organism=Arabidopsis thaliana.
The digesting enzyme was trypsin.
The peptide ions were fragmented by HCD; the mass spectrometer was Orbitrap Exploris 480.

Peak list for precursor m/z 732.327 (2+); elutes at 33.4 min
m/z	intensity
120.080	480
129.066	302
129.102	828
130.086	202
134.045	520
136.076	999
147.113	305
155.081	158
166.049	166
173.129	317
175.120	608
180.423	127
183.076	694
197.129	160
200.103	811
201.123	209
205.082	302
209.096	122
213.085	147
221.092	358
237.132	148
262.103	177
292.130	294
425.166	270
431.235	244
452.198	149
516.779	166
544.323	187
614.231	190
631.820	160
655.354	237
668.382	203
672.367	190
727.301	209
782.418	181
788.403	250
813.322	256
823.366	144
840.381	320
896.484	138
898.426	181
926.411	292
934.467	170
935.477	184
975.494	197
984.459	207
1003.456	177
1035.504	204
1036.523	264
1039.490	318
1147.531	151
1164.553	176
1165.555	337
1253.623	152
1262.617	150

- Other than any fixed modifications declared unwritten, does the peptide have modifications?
  Yes, list oxidation on M5.

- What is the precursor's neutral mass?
  With 1.00728 as the proton mass, (m/z − 1.00728) × 2 = 1462.639 Da.

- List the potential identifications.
  1. AQEEM(+15.99)AHLLYGAD | 0.99

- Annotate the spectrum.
  y1 = 134.05 | y2 = 205.08 | y3 = 262.10 | y4 = 425.17 | y7 = 788.40 | b2 = 200.10 | b7 = 813.32 | b8 = 926.41 | b9 = 1039.49 | b2-NH3 = 183.08 | b9-CH4SO = 975.49 | YGA internal = 292.13 | imm(Y) = 136.08

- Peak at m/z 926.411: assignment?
  The annotation at m/z 926.411 is b8, which stands for the first 8 residues (AQEEMAHL), charge 1+.

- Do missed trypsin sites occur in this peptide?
  The peptide contains none.

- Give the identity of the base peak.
  mz=136.076; ion=imm(Y); description=the immonium ion of tyrosine